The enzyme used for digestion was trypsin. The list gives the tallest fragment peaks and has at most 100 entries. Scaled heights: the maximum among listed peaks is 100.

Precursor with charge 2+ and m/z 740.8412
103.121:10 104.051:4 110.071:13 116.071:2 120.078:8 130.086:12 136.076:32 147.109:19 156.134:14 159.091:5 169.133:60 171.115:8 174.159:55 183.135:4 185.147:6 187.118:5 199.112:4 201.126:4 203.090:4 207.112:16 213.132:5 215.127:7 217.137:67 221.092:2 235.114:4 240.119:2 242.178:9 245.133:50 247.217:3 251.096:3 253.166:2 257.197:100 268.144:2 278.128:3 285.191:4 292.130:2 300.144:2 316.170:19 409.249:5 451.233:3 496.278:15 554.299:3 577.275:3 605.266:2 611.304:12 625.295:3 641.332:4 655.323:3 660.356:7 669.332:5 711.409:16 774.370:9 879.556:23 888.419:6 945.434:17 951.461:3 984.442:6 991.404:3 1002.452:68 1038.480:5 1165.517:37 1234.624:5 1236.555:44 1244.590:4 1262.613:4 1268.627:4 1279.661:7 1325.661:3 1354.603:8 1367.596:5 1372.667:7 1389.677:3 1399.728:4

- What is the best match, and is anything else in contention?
  1. LMAYGGNYDSYVK | 99%

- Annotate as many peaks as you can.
  409.25 y3 +YVK; 496.28 y4 +S; 611.30 y5 +D; 774.37 y6 +Y; 888.42 y7 +N; 945.43 y8 +G; 1002.45 y9 +G; 1165.52 y10 +Y; 1236.56 y11 +A; 1367.60 y12 +M; 245.13 b2 +LM; 316.17 b3 +A; 130.09 y1-NH3; 984.44 y9-H2O; 217.14 a2; 221.09 internal-YG; 292.13 internal-AYG; 104.05 imm(M); 136.08 imm(Y)

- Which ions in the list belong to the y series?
  y3, y4, y5, y6, y7, y8, y9, y10, y11 and y12.

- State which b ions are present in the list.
  b2 and b3.

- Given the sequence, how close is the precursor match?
  Theory gives m/z 740.8425; the error is then -1.7 ppm.

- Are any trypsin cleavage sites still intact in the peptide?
  The peptide contains none.